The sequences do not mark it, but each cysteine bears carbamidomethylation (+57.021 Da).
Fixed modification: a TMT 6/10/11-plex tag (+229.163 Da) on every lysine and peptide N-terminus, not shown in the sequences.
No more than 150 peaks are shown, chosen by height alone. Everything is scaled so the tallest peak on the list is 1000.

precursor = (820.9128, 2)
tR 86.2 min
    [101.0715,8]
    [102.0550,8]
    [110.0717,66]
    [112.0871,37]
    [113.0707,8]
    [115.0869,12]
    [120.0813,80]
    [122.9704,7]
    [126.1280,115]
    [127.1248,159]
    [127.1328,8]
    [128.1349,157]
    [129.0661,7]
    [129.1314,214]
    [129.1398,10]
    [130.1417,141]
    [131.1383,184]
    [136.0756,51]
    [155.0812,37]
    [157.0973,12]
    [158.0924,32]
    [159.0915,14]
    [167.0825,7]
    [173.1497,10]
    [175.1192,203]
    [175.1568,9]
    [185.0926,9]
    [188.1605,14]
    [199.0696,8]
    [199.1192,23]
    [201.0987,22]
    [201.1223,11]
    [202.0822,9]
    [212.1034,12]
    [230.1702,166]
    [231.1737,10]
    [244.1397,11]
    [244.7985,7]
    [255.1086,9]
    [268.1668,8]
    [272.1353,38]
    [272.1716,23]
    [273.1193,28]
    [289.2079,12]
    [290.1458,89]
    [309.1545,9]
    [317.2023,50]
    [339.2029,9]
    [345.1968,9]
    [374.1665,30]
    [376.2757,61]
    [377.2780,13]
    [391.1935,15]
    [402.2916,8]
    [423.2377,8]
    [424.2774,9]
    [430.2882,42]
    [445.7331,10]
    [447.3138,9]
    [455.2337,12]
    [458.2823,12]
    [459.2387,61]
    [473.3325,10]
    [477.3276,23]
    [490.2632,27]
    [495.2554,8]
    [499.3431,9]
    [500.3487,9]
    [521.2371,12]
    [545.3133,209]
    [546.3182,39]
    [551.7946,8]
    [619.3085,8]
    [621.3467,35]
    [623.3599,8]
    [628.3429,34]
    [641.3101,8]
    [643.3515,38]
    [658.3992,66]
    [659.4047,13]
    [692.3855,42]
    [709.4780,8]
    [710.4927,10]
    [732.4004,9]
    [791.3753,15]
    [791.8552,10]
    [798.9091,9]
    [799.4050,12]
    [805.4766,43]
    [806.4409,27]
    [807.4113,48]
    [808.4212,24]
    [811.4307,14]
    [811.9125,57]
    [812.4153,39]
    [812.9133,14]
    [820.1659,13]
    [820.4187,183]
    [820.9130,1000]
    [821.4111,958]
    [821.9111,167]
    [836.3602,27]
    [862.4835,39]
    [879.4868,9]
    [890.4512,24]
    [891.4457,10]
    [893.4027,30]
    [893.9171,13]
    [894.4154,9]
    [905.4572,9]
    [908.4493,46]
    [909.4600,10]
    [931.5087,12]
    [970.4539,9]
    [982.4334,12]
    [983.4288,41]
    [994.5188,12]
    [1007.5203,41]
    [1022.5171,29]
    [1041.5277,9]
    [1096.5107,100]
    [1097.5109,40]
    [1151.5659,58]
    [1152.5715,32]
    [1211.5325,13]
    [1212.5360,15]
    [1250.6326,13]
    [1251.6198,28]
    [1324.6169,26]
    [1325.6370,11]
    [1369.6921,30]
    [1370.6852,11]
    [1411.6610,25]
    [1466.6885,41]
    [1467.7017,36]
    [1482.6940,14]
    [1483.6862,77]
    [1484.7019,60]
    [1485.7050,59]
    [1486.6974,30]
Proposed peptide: SLDLFGCEVTN(+0.98)R
Reliability: 0.99
Alternatives: none in contention
Formula: C67[13C]4H114N17[15N]O24S
Mass error: +1.9 ppm
Share of listed intensity explained: 73%
Cleavages seen: 11 of 11
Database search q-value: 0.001
Taxon: Mus musculus
Neutral mass: 1639.811 Da
Fragment matches: 102.0550 [immonium E], 112.0871 [immonium R-NH3], 120.0813 [immonium F], 126.1280 [reporter ion], 127.1248 [reporter ion], 127.1328 [reporter ion], 128.1349 [reporter ion], 129.1314 [reporter ion], 129.1398 [reporter ion], 130.1417 [reporter ion], 131.1383 [reporter ion], 158.0924 [y1-NH3], 175.1192 [y1], 201.1223 [internal VT], 230.1702 [cleaved tag], 231.1737 [cleaved tag isotope], 272.1353 [y2-H2O], 273.1193 [y2-NH3], 289.2079 [a1], 290.1458 [y2], 317.2023 [b1], 374.1665 [y3-NH3], 391.1935 [y3], 402.2916 [a2], 430.2882 [b2], 490.2632 [y4], 545.3133 [b3], 546.3182 [b3 isotope], 619.3085 [y5], 658.3992 [b4], 659.4047 [b4 isotope], 805.4766 [b5], 811.9125 [precursor-H2O++], 812.4153 [precursor-H2O++ isotope], 812.9133 [precursor-H2O++ 2nd isotope], 820.9130 [precursor++], 821.4111 [precursor++ isotope], 821.9111 [precursor++ 2nd isotope], 836.3602 [y7], 862.4835 [b6], 983.4288 [y8], 994.5188 [a7], 1022.5171 [b7], 1096.5107 [y9], 1097.5109 [y9 isotope], 1151.5659 [b8], 1152.5715 [b8 isotope], 1211.5325 [y10], 1212.5360 [y10 isotope], 1250.6326 [b9], 1324.6169 [y11], 1466.6885 [b11], 1467.7017 [b11 isotope]

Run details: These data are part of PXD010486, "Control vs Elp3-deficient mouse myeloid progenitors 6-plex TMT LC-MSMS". The material is from Mus musculus. The sample: material: bone marrow myeloid progenitor cells (Lineage- Sca1- Kit+); genotypes mixed: control (Elp3 floxed) and Elp3-deficient (Elp3 floxed vav-iCre), 3 each. The peptides come from proteins digested with trypsin. MS used: Q Exactive.